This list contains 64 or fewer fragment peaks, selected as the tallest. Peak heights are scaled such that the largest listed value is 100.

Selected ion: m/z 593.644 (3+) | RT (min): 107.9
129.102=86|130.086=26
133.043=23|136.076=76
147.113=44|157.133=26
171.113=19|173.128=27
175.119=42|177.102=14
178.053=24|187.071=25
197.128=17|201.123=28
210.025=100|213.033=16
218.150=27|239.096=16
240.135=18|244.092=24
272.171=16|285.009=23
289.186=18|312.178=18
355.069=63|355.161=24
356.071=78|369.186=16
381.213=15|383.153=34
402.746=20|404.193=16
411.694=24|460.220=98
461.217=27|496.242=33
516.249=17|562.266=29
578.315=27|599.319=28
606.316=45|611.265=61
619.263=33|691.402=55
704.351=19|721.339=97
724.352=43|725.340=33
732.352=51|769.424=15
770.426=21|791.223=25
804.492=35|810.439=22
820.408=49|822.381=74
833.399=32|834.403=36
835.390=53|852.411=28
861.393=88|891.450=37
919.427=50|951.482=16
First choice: EKDILQTVQLN[+0.9840]DYAK - 0.99
PTMs: deamidation on N11
Elemental formula: C78H127N19O28
Intensity explained: 27%
Measured neutral mass: 1777.910 Da
Order not fixed by the main ion series: E1-T7
Interpreted peaks: {"y1": 147.113, "y2": 218.150, "y3": 381.213, "y4": 496.242, "y5": 611.265, "y6": 724.352, "y7": 852.411, "y8": 951.482, "y1-H2O": 129.102, "y1-NH3": 130.086, "y2-NH3": 201.123, "y7-H2O": 834.403, "y7-NH3": 835.390, "b2-H2O": 240.135, "b3-H2O": 355.161, "b7-H2O": 810.439, "immonium Y": 136.076}

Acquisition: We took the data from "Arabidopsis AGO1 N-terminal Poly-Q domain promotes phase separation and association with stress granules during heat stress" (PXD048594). In terms of species, the sample is from Arabidopsis thaliana. Sample details: material: seedlings, GFP immunoprecipitate. Digested with trypsin. Acquired on Q Exactive Plus.